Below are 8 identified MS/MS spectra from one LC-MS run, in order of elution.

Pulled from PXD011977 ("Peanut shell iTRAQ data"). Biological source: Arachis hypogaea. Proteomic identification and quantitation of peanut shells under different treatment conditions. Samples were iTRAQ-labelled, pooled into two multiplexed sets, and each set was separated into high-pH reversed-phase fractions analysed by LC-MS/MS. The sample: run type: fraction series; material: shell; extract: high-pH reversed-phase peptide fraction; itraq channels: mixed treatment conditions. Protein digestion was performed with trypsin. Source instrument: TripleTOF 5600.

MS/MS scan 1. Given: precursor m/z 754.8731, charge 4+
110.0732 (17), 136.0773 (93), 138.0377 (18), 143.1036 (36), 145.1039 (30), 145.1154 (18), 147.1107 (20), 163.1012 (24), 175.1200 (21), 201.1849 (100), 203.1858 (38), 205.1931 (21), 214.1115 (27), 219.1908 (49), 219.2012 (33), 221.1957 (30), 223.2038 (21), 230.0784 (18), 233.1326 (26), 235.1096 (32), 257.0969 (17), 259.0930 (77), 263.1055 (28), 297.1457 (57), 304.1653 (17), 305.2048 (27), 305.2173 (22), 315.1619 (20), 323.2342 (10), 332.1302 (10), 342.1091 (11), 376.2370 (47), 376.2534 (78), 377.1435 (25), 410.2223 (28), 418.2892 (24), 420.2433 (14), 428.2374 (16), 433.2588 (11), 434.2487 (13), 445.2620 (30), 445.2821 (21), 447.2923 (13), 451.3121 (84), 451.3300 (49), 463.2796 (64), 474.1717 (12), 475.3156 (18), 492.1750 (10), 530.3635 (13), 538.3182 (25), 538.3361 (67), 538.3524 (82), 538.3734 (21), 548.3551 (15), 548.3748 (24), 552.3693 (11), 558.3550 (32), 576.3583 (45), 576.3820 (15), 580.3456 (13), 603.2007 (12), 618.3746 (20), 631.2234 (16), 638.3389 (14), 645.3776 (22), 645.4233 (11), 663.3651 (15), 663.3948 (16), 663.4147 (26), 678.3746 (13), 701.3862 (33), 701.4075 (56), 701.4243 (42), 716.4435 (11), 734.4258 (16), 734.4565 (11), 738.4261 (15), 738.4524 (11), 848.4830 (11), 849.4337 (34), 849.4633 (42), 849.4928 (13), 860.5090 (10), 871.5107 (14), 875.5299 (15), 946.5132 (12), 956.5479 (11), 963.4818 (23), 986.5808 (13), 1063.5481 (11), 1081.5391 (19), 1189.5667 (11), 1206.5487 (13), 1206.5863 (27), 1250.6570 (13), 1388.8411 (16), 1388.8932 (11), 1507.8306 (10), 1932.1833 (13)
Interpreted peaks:
- 451.31: y1+
- 538.35: y2+
- 701.41: y3+
- 871.51: y5+
- 376.25: b1+
- 463.28: b2+
- 576.36: b3+
- 663.39: b4+
- 734.43: b5+
- 849.46: b6+
- 1206.59: b9+
- 558.36: b3-H2O+
- 645.38: b4-H2O+
- 1189.57: b9-NH3+
- 548.37: a3+
- 377.14: DFN internal
- 136.08: Imm-Y
Proposed peptide: (itraq8)-ASISADNQDFNDFSDVDGLYSK(itraq8)
ID confidence: 99%
Chemical formula: C117[13C]14H198N32[15N]2O47 | Monoisotopic mass: 3015.4559 Da | Precursor error: +2.4 ppm | Share of listed intensity explained: 28% | Bond coverage: 11 of 21 | Residues whose order the peaks leave open: N7-D9, F10-D17, G18-L19

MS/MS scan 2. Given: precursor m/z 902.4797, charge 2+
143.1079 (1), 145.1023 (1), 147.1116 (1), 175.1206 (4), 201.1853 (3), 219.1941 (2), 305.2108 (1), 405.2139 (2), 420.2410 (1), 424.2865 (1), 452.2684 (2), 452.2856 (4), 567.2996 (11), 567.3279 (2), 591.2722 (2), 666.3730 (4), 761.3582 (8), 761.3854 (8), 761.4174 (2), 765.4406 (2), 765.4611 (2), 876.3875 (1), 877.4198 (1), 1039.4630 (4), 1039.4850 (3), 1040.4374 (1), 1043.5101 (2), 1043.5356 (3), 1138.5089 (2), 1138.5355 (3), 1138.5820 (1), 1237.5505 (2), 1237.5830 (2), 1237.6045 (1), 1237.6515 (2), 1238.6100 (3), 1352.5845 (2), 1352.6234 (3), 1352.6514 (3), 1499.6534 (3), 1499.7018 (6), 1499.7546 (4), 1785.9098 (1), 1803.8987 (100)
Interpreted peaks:
- 175.12: y1+
- 405.21: y3+
- 591.27: y5+
- 761.39: y7+
- 1039.46: y9+
- 1138.54: y10+
- 1237.60: y11+
- 1352.62: y12+
- 452.29: b1+
- 567.30: b2+
- 666.37: b3+
- 765.44: b4+
- 1043.54: b6+
- 424.29: a1+
- 1803.90: p+
- 305.21: intact tag
Proposed peptide: (itraq8)-FDVVYDAVGETER
ID confidence: 99%
Chemical formula: C73[13C]7H122N19[15N]O27 | Monoisotopic mass: 1802.8993 Da | Precursor error: +25.2 ppm | Share of listed intensity explained: 70% | Bond coverage: 8 of 12 | Residues whose order the peaks leave open: Y5-D6, A7-V8, G9-E10, T11-E12

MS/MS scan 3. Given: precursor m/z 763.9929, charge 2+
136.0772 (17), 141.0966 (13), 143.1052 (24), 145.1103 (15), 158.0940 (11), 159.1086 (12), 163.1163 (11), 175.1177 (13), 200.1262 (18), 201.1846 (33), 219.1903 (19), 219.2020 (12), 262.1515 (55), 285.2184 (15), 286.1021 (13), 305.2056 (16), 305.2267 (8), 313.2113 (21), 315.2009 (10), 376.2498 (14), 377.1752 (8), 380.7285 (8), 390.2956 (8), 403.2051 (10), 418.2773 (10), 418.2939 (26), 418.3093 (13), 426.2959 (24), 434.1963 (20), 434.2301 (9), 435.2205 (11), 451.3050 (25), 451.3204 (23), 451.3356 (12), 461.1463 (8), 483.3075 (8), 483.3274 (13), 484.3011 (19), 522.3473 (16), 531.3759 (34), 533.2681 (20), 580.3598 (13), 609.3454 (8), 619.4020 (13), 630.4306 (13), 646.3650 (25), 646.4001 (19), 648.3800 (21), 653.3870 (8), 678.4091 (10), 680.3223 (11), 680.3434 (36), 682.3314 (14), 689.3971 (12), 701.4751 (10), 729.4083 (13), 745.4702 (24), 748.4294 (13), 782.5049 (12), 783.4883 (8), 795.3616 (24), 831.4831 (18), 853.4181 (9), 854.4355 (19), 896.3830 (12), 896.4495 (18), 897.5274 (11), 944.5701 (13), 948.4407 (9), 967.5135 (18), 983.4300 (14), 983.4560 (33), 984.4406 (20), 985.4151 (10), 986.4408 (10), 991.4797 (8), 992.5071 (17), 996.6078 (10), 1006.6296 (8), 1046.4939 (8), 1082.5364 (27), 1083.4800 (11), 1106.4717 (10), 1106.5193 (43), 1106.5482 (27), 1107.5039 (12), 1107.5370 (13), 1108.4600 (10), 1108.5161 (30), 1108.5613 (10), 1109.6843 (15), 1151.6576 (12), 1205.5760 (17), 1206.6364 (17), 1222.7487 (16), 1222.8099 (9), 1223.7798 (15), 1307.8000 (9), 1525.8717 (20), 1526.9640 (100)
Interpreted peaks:
- 451.32: y1+
- 522.35: y2+
- 782.50: y4+
- 897.53: y5+
- 996.61: y6+
- 1109.68: y7+
- 418.29: b1+
- 531.38: b2+
- 745.47: b4+
- 390.30: a1+
- 1526.96: p+
Proposed peptide: (itraq8)-LIVDFIAK(itraq8)
ID confidence: 90%
Chemical formula: C59[13C]14H123N15[15N]2O17 | Monoisotopic mass: 1525.9693 Da | Precursor error: +1.3 ppm | Share of listed intensity explained: 17% | Bond coverage: 6 of 7 | Species: Arachis hypogaea | Residues whose order the peaks leave open: F5-I6

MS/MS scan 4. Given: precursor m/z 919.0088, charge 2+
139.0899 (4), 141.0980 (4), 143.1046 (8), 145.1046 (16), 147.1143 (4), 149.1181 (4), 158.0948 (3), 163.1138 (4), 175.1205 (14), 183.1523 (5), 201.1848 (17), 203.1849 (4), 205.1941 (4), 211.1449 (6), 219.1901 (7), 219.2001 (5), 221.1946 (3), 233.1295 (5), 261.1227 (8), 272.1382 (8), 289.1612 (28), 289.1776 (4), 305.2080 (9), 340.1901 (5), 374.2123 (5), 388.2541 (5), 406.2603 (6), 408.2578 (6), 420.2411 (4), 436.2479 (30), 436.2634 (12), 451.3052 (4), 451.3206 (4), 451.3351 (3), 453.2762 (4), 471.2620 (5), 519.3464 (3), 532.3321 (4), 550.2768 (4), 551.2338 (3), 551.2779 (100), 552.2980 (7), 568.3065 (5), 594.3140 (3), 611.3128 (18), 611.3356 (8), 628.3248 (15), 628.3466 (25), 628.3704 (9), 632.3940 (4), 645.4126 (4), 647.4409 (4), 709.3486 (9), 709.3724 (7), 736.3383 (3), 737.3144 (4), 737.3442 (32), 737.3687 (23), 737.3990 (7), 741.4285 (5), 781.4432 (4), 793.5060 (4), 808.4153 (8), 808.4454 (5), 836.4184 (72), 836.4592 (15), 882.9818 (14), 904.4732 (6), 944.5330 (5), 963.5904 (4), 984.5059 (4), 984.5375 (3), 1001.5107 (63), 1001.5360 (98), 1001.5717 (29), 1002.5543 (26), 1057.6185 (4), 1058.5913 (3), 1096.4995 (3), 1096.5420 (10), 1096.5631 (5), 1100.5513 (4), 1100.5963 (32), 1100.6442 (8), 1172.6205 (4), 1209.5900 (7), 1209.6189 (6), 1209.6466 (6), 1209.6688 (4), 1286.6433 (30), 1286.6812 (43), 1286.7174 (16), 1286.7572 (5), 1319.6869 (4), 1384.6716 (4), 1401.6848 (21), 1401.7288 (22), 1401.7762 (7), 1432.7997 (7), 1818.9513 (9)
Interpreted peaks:
- 175.12: y1+
- 289.16: y2+
- 628.35: y5+
- 741.43: y6+
- 904.47: y7+
- 1001.54: y8+
- 1100.60: y9+
- 1286.68: y10+
- 1401.73: y11+
- 436.25: b1+
- 551.28: b2+
- 737.37: b3+
- 836.42: b4+
- 1096.54: b6+
- 1209.62: b7+
- 158.09: y1-NH3+
- 272.14: y2-NH3+
- 611.31: y5-NH3+
- 984.51: y8-NH3+
- 1384.67: y11-NH3+
- 1401.78: b9-H2O+
- 408.26: a1+
- 709.37: a3+
- 211.14: IP internal
- 233.13: PY-CO internal
- 261.12: PY internal
- 471.26: PYIP internal
Proposed peptide: (itraq8)-MDWVPYIPLENR
ID confidence: 99%
Chemical formula: C78[13C]7H129N20[15N]O22S | Monoisotopic mass: 1835.9547 Da | Precursor error: +26.3 ppm | Share of listed intensity explained: 50% | Bond coverage: 9 of 11 | Residues whose order the peaks leave open: P8-E10

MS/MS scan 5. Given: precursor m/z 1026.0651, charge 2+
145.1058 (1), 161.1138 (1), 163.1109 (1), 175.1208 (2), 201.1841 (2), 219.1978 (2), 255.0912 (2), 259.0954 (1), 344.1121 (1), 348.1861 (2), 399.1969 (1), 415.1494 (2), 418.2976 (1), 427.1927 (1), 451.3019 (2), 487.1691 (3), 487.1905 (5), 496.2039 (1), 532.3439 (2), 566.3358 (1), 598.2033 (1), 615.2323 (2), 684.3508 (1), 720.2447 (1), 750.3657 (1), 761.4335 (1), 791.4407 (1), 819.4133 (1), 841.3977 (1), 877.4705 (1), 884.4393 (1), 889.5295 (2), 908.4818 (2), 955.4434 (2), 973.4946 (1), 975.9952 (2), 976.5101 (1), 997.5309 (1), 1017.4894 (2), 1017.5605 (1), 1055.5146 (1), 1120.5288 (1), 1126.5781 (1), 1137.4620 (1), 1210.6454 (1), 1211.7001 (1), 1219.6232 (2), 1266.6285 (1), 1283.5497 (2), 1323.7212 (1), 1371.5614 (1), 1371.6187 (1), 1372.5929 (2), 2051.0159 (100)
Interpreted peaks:
- 175.12: y1+
- 791.44: y7+
- 418.30: b1+
- 532.34: b2+
- 1017.56: p-NH3++
Proposed peptide: (itraq8)-LNASQSLELAFIVADR
ID confidence: 90%
Chemical formula: C84[13C]7H151N24[15N]O28 | Monoisotopic mass: 2050.1366 Da | Precursor error: -10.2 ppm | Share of listed intensity explained: 4% | Bond coverage: 4 of 15 | Residues whose order the peaks leave open: A3-L9, A10-D15

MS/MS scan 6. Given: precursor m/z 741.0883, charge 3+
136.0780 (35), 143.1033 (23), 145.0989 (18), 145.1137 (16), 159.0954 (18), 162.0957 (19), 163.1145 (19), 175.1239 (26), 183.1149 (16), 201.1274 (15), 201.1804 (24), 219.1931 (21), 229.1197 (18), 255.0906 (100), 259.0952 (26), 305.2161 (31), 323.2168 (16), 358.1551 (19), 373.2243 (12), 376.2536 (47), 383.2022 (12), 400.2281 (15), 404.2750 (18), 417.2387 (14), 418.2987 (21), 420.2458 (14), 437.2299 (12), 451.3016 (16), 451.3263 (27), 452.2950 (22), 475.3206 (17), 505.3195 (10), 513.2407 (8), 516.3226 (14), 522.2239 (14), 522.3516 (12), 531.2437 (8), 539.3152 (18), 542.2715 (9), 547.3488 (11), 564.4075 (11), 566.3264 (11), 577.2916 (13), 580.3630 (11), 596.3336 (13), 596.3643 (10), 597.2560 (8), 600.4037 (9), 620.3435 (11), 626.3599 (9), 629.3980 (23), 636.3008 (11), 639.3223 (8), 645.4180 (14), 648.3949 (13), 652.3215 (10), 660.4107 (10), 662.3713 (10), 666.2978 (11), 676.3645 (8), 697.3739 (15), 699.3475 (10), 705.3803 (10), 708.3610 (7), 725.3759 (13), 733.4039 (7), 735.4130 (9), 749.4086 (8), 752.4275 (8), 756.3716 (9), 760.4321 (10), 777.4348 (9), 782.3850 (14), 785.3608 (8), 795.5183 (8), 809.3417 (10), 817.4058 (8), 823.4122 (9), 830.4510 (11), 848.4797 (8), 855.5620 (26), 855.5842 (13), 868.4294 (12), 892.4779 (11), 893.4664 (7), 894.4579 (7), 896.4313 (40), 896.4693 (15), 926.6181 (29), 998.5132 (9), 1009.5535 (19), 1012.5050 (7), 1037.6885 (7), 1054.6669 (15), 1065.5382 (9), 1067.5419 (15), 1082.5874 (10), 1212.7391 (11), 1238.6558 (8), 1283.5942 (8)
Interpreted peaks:
- 417.24: y3+
- 516.32: y4+
- 629.40: y5+
- 855.56: y7+
- 926.62: y8+
- 1054.67: y9+
- 1212.74: y11+
- 376.25: b1+
- 539.32: b2+
- 596.33: b3+
- 725.38: b4+
- 782.39: b5+
- 896.43: b6+
- 735.41: p-NH3+++
- 136.08: Imm-Y
Proposed peptide: (itraq8)-AYGEGNLGTQALILVLER
ID confidence: 99%
Chemical formula: C92[13C]7H165N26[15N]O30 | Monoisotopic mass: 2220.2421 Da | Precursor error: +0.4 ppm | Share of listed intensity explained: 21% | Bond coverage: 13 of 17 | Species: Arachis hypogaea | Residues whose order the peaks leave open: G8-T9, L16-R18

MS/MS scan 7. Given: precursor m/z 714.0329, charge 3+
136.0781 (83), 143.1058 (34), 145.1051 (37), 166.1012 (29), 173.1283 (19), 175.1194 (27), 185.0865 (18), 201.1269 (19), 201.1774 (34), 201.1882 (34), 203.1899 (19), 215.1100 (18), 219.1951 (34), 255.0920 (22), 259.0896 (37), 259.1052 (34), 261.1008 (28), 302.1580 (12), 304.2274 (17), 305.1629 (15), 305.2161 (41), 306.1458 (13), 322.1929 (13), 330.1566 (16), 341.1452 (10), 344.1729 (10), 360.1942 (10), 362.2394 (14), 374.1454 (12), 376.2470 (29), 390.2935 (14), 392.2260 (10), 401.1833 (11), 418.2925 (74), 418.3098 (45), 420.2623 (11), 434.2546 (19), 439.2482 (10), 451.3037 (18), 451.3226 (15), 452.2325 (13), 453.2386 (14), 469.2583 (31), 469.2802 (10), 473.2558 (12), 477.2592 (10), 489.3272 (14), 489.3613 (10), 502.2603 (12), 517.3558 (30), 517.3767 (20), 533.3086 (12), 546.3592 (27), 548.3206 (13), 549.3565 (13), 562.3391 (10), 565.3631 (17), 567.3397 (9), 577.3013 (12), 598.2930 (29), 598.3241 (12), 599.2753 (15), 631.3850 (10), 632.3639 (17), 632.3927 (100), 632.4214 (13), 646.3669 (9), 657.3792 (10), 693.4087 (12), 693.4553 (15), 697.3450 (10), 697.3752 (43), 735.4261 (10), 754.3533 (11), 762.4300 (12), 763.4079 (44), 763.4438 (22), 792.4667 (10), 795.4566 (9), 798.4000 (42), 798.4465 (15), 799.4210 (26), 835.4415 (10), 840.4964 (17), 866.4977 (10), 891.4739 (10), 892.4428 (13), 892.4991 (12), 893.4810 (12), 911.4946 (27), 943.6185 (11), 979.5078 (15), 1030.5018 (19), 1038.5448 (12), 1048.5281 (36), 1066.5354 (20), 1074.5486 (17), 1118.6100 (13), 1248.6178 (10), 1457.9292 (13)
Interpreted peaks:
- 175.12: y1+
- 322.19: y2+
- 469.26: y3+
- 598.29: y4+
- 697.38: y5+
- 798.40: y6+
- 911.49: y7+
- 1074.55: y8+
- 1248.62: y10+
- 418.29: b1+
- 517.36: b2+
- 632.39: b3+
- 763.44: b4+
- 979.51: b6+
- 1066.54: b7+
- 305.16: y2-NH3+
- 452.23: y3-NH3+
- 893.48: y7-H2O+
- 1048.53: b7-H2O+
- 489.36: a2+
- 1038.54: a7+
- 136.08: Imm-Y
Proposed peptide: (itraq8)-LVDMESSYLTVEFFR
ID confidence: 99%
Chemical formula: C91[13C]7H150N21[15N]O29S | Monoisotopic mass: 2139.0865 Da | Precursor error: -4.5 ppm | Share of listed intensity explained: 34% | Bond coverage: 14 of 14 | Residues whose order the peaks leave open: none

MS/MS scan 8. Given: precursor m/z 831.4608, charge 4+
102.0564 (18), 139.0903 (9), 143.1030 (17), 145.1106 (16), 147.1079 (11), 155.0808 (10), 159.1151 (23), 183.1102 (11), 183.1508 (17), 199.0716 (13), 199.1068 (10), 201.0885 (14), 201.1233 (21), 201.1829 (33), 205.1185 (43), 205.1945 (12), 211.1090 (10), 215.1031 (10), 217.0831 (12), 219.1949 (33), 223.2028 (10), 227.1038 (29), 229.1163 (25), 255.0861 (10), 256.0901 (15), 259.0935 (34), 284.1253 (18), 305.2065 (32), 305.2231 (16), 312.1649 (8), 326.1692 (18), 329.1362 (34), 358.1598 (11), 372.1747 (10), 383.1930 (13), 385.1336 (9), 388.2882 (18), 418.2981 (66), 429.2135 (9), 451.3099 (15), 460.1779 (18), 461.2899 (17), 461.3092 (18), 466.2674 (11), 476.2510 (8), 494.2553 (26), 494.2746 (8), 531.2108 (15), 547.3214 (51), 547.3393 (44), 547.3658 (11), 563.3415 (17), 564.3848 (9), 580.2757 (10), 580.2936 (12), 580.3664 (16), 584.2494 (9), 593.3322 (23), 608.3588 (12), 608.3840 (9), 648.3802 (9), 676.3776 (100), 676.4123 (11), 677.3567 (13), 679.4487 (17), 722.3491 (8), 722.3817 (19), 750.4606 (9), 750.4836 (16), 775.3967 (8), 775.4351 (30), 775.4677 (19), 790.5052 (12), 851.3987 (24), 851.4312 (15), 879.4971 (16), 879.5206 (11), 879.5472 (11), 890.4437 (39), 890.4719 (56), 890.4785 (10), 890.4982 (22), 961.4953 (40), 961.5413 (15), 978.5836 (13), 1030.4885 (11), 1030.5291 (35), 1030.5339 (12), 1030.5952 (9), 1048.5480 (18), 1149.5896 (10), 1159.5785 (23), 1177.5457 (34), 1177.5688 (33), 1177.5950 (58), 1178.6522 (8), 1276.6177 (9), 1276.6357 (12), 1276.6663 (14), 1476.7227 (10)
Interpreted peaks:
- 205.12: y2+
- 418.30: b1+
- 547.34: b2+
- 676.38: b3+
- 775.44: b4+
- 890.48: b5+
- 961.50: b6+
- 1048.55: b7+
- 1177.60: b8+
- 1276.67: b9+
- 1476.72: b11+
- 1030.53: b7-H2O+
- 1159.58: b8-H2O+
- 648.38: a3+
- 1149.59: a8+
- 284.13: GPE internal
- 326.17: PEV internal
- 358.16: EEV internal
- 372.17: EEL internal
- 383.19: GPEV internal
- 593.33: PLGPEV internal
- 679.45: VFK(itraq8) internal
- 750.48: AVFK(itraq8) internal
- 102.06: Imm-E
Proposed peptide: (itraq8)-LEEVDASEVEAVFK(itraq8)PLGPEVEELSV
ID confidence: 90%
Chemical formula: C135[13C]14H240N32[15N]2O50 | Monoisotopic mass: 3321.7693 Da | Precursor error: +13.5 ppm | Share of listed intensity explained: 33% | Bond coverage: 11 of 24 | Residues whose order the peaks leave open: E10-A11, V12-L23, S24-V25